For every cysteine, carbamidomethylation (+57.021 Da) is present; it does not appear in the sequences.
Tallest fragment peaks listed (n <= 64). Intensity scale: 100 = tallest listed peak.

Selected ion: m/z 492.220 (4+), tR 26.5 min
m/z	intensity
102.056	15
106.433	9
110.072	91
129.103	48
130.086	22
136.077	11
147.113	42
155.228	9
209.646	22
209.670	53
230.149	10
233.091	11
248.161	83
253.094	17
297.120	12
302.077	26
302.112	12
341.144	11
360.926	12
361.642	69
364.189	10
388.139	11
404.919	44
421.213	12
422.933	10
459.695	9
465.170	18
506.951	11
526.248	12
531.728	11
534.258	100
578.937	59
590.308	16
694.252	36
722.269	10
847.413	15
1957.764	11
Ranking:
- M[Oxidation]EDHQELPENHNVETK (fairly confident)
Modifications: oxidation on M1
Molecular formula: C80H124N24O32S
Backbone bonds with an ion: 6 of 15
Observed mass: 1964.851 Da
Order taken from the database: M1-L7, P8-E9, N12-E14
Labelled peaks:
534.258 y9 2+
110.072 imm H
248.161 y2
129.103 y1-H2O
147.113 y1
130.086 y1-NH3
465.170 b4-CH4SO
590.308 y5
102.056 imm E
421.213 y7 2+
341.144 internal-PEN
364.189 y6 2+
722.269 b6-CH4SO
230.149 y2-H2O

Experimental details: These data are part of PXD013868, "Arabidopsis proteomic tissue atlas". The analysed material came from Arabidopsis thaliana. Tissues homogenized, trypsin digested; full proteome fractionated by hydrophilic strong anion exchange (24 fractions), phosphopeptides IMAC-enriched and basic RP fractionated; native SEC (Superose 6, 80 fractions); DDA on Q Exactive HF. The sample: strain: Columbia-0; genotype: wild type. Protein cleavage by trypsin. Fragment spectra were generated by HCD and measured on Q Exactive HF.